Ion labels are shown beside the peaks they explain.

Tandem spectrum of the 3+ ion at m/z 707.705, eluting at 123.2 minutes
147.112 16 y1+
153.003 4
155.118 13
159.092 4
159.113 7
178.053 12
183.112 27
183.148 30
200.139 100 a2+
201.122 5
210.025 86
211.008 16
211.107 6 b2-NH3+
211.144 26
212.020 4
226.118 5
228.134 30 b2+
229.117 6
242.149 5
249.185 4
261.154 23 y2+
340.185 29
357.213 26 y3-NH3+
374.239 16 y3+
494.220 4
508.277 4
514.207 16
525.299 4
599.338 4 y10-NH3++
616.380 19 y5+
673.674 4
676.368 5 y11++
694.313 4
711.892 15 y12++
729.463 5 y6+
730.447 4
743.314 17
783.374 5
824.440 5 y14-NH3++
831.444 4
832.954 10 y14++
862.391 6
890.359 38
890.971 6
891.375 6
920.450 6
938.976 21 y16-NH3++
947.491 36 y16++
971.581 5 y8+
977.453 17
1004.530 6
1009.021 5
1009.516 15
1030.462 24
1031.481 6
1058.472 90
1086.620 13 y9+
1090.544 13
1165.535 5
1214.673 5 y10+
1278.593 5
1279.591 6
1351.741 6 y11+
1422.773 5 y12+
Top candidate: NLNDEIAHQDELINKLNK (99%)
Modifications: none
Formula: C90H149N27O32
Bonds covered: 12 of 17
Neutral mass: 2120.093 Da

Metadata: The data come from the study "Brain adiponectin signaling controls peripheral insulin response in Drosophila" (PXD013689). Sample species: Drosophila melanogaster. Recorded for this sample: material: whole larvae lysate; extract: anti-Myc immunoprecipitation. Proteins were digested with trypsin. Mass spectrometer used: Q Exactive.